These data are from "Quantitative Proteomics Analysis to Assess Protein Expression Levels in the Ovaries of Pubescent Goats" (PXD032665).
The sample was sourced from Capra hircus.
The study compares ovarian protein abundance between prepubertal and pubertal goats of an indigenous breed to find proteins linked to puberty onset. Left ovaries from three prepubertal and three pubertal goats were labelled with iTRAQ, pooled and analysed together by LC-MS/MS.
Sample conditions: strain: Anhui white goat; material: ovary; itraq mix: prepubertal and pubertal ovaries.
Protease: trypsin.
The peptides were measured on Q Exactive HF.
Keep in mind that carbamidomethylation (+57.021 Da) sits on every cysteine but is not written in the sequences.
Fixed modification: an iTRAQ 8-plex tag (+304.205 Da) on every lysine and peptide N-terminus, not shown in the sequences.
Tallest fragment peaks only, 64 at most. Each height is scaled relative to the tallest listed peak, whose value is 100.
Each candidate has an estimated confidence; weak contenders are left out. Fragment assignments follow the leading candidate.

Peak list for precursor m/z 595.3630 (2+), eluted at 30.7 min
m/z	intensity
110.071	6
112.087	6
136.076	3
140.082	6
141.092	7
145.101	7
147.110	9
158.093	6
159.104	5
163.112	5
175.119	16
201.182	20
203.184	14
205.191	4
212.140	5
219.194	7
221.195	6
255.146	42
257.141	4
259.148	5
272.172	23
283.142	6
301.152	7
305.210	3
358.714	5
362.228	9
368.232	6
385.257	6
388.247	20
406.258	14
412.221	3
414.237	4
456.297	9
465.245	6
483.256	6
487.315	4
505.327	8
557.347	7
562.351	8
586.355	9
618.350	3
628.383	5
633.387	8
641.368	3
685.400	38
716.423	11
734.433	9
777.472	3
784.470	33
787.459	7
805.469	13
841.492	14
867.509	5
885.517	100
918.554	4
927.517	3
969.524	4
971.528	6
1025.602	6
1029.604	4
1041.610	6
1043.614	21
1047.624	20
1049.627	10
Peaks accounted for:
m/z 175.119: y1
m/z 272.172: y2
m/z 385.257: y3
m/z 456.297: y4
m/z 557.347: y5
m/z 628.383: y6
m/z 685.400: y7
m/z 784.470: y8
m/z 406.258: b1
m/z 505.327: b2
m/z 562.351: b3
m/z 633.387: b4
m/z 734.433: b5
m/z 805.469: b6
m/z 918.554: b7
m/z 158.093: y1-17
m/z 255.146: y2-17
m/z 368.232: y3-17
m/z 487.315: b2-18
m/z 716.423: b5-18
m/z 787.459: b6-18
m/z 586.355: p-18^2+
m/z 301.152: internal GATA
m/z 112.087: R-17 immonium
Top candidate: TVGATALPR, probability 99%
Modifications: only the fixed ones; Theoretical neutral mass: 1188.7133 Da; Protein: T-complex protein 1 subunit theta (CCT8, A0A452F2N4); Location: 327-335; Protein's organism: Capra hircus; Order not fixed by the main ion series: none